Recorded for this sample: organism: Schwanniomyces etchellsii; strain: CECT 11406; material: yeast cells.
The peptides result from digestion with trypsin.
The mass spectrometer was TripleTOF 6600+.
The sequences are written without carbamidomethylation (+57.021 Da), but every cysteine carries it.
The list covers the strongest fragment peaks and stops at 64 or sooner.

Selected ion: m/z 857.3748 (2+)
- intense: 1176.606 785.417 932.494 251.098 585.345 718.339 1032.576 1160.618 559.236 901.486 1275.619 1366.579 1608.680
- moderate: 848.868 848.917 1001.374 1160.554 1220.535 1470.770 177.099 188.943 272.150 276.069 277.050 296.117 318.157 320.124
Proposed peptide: DYCDEVFAEHVTTK
Confidence: probable, 90%
Elemental formula: C74H108N18O27S | Calculated monoisotopic mass: 1712.7352 Da | Neutral mass: 1712.735 Da | Order not shown by the fragments: D1-Y2, E5-V6, A8-E9, H10-K14
Ions assigned: y5 (585.345); y7 (785.417); y8 (932.494); y10 (1160.618); y11 (1275.619); y12(2+) (718.339); a2 (251.098); parent-17(2+) (848.868); int CD (276.069)